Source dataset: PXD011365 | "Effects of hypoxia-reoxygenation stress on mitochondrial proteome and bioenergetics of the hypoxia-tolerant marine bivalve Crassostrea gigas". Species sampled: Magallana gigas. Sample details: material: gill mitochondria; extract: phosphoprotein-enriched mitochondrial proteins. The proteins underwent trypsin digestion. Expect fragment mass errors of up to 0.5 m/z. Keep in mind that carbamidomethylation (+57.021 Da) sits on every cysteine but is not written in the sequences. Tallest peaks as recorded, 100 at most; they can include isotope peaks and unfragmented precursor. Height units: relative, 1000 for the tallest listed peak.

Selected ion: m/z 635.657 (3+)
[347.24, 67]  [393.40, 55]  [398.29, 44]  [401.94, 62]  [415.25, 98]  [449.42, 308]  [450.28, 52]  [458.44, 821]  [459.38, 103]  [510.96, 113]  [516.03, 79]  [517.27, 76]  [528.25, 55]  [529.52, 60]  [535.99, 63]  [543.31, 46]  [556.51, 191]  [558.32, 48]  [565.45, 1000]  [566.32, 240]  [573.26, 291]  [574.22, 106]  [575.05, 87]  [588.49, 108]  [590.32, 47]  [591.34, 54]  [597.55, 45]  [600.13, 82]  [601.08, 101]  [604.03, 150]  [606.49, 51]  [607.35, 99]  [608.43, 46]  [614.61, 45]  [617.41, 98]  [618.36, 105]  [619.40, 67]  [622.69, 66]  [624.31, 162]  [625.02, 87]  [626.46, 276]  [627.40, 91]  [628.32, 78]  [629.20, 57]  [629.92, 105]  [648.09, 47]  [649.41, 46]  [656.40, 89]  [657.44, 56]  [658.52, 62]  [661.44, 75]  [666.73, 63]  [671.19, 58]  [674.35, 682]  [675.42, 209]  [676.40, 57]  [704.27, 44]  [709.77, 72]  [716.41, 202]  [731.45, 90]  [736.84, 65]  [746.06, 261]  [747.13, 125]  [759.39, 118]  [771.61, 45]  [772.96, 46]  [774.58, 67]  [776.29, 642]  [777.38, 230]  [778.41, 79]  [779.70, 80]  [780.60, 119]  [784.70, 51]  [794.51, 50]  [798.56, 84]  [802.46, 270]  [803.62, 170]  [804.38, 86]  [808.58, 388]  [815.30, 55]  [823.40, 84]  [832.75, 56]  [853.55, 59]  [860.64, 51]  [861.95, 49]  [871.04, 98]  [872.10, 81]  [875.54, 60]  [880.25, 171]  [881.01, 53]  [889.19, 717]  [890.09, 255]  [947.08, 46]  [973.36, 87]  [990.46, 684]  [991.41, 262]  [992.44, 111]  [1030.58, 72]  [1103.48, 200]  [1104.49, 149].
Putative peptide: KGNDFVDVDLKTPEAEK, probability 99%
Mods: none; Monoisotopic mass: 1903.9527 Da; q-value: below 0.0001
Ion assignments: 347.24 (y3+), 415.25 (b4+), 449.42 (y8-H2O++), 458.44 (y8++), 565.45 (y10++), 573.26 (y5+), 574.22 (y5+ isotope), 607.35 (b11-H2O++), 629.92 (precursor-H2O+++), 661.44 (b6+), 674.35 (y6+), 675.42 (y6+ isotope), 746.06 (y13++), 776.29 (b7+), 777.38 (b7+ isotope), 802.46 (y7+), 871.04 (b16-H2O++), 875.54 (b8+), 889.19 (y16++), 990.46 (b9+), 991.41 (b9+ isotope), 1030.58 (y9+), 1103.48 (b10+), 1104.49 (b10+ isotope)